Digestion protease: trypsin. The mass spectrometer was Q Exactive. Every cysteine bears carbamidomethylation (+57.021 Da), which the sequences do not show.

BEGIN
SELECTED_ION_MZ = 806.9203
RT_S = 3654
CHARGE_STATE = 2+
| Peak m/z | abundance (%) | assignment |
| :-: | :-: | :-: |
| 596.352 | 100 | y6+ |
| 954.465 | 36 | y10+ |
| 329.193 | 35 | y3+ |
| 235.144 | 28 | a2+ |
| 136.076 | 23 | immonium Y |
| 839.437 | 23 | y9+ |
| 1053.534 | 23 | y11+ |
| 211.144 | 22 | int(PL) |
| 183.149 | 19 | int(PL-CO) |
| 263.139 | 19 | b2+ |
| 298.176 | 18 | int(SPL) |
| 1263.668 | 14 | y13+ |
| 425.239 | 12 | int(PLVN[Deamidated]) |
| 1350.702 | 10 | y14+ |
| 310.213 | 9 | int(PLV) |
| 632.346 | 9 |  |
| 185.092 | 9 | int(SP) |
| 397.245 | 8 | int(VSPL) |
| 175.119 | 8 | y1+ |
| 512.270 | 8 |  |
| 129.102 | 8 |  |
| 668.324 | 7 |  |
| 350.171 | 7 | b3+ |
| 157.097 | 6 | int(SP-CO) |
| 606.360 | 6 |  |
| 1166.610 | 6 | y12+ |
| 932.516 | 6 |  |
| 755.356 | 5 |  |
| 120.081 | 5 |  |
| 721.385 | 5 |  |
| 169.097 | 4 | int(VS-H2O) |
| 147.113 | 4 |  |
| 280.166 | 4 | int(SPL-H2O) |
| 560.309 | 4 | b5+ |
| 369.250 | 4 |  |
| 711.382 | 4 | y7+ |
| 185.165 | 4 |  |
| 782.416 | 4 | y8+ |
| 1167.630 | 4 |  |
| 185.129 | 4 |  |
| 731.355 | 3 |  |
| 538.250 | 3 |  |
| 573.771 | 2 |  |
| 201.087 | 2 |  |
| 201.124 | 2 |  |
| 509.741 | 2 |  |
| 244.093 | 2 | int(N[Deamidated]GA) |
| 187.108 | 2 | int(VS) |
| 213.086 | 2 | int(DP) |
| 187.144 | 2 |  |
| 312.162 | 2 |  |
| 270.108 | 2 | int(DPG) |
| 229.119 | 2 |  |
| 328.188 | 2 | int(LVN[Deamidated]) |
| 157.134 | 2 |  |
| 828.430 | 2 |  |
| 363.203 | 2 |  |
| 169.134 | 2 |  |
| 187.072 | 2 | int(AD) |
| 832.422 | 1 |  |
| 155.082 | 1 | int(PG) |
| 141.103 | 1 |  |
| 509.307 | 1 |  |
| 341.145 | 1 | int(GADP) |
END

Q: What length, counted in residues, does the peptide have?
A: The peptide has 16 residues.

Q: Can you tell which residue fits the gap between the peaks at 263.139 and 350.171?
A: The gap is 87.032, which matches serine (S), residue mass 87.032.

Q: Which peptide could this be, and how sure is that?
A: YVSPLVN[Deamidated]GADPGLPGR
Probability: 99%
Runners-up: none close

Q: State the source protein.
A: Pectinacetylesterase (MXAN_5485, Q1D145), residues 112 to 127.

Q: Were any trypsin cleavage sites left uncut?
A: There are none.

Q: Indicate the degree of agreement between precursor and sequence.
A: Theoretical m/z = 806.9201, thus error = +0.2 ppm.

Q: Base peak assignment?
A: Ion y6+ is the peak at m/z 596.352: the last 6 residues (PGLPGR), charge 1+.